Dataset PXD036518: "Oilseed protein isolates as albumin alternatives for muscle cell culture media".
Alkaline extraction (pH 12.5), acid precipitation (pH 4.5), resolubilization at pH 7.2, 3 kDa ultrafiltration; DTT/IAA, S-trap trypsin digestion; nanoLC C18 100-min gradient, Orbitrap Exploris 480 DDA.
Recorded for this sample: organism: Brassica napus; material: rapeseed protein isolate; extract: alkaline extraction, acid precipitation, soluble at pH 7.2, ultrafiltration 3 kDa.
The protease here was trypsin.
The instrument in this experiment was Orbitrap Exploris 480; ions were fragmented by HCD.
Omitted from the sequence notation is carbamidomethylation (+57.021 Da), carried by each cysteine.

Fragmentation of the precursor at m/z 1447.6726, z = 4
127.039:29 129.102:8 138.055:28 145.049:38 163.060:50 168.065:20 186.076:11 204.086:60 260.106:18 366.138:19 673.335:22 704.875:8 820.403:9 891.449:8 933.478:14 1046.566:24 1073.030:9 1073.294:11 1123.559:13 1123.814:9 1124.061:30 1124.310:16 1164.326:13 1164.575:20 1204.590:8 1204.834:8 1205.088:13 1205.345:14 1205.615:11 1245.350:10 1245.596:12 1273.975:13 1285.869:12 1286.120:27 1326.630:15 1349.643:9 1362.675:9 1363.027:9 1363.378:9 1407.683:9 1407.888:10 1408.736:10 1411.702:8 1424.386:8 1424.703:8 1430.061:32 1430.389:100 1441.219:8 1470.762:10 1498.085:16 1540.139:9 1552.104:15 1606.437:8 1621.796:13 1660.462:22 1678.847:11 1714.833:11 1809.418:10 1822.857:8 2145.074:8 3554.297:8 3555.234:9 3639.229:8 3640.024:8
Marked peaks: nothing assigned
Top hit: unidentified
Measured neutral mass: 5786.661 Da